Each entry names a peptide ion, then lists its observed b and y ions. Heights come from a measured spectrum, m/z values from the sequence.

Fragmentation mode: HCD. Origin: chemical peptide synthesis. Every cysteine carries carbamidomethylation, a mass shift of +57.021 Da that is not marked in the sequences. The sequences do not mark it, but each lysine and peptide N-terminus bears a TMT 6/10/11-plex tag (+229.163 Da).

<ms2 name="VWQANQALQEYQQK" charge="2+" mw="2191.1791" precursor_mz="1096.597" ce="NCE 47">
<mz_values>329.239 515.318 643.377 376.276 504.334 714.414 828.457 956.515 632.393 795.456 1027.552</mz_values>
<intensity_values>100 33 29 24 12 10 9 6 4 3 3</intensity_values>
<ann>"b1" "b2" "b3" "y1" "y2" "b4" "b5" "b6" "y3" "y4" "b7"</ann>
</ms2>

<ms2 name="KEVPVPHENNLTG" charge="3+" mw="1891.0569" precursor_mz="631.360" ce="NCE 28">
<mz_values>506.334 408.273 358.739 623.390 177.087 687.911 456.800 554.860 744.932 801.954 881.411 1011.660 294.218 858.496</mz_values>
<intensity_values>100 50 26 26 11 11 8 8 5 5 5 5 3 3</intensity_values>
<ann>"b5²⁺" "b3²⁺" "b2²⁺" "b7²⁺" "y2" "b8²⁺" "b4²⁺" "b6²⁺" "b9²⁺" "b10²⁺" "y8" "b5" "b1²⁺" "b11²⁺"</ann>
</ms2>

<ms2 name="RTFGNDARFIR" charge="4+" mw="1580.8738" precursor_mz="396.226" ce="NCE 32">
<mz_values>331.708 460.743 435.271 175.119 474.754 403.230 288.203 383.211 496.262 548.288 446.243 805.452 193.639 346.208 432.233 598.812 244.163 296.190 386.271</mz_values>
<intensity_values>100 61 18 14 13 12 4 4 4 4 3 3 2 2 2 2 1 1 1</intensity_values>
<ann>"y5²⁺" "b6²⁺" "y3" "y1" "y8²⁺" "b5²⁺" "y2" "b8³⁺" "b7²⁺" "y9²⁺" "y7²⁺" "b5" "b1²⁺" "b4²⁺" "b9³⁺" "y10²⁺" "b2²⁺" "y4²⁺" "b1"</ann>
</ms2>

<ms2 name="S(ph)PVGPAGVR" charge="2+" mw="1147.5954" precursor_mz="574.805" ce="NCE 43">
<mz_values>752.441 175.119 556.320 397.169 499.299 655.389 650.311 331.209 593.290 274.187 402.246 818.401 250.153 376.724</mz_values>
<intensity_values>100 78 52 44 22 20 19 9 7 4 3 2 1 1</intensity_values>
<ann>"y8" "y1" "y6" "b1" "y5" "y7" "b4" "y3" "b3" "y2" "y4" "b6" "y5²⁺" "y8²⁺"</ann>
</ms2>